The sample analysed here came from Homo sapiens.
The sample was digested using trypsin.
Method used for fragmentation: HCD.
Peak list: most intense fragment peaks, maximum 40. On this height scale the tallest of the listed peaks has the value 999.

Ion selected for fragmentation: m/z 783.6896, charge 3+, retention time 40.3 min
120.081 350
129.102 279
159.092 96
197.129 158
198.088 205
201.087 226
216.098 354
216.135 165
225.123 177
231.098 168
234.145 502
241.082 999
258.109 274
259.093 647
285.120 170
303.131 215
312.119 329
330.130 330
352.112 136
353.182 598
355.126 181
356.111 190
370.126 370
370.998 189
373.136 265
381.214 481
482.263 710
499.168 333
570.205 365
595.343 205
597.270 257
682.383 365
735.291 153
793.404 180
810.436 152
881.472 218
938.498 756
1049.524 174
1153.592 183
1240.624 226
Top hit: EEEEAFASSQSSQGAQSLTFSK as its M+1 isotope
How sure: 0.90
Alternative assignments: -
Modified residues: none | Molecular formula: C98H150N26O41 | Source protein: Rab5 GDP/GTP exchange factor (RABGEF1, Q9UJ41) | Position in protein: 64-85 | Observed mass: 2348.047 Da (M+1 peak) | Order not fixed by the main ion series: E3-F6, A7-Q10, S12-Q13, S21-K22
Peak assignments: 234.145 (y2), 381.214 (y3), 482.263 (y4), 595.343 (y5), 682.383 (y6), 810.436 (y7), 881.472 (y8), 938.498 (y9), 1153.592 (y11), 1240.624 (y12), 259.093 (b2), 735.291 (b6), 129.102 (y1-H2O), 216.135 (y2-H2O), 793.404 (y7-NH3), 1049.524 (y10-NH3), 241.082 (b2-H2O), 370.126 (b3-H2O), 499.168 (b4-H2O), 570.205 (b5-H2O), 231.098 (a2), 198.088 (int SQ-H2O), 201.087 (int EA), 216.098 (int SQ), 285.120 (int SSQ-H2O), 303.131 (int SSQ), 312.119 (int EEA-H2O), 330.130 (int EEA), 120.081 (imm(F))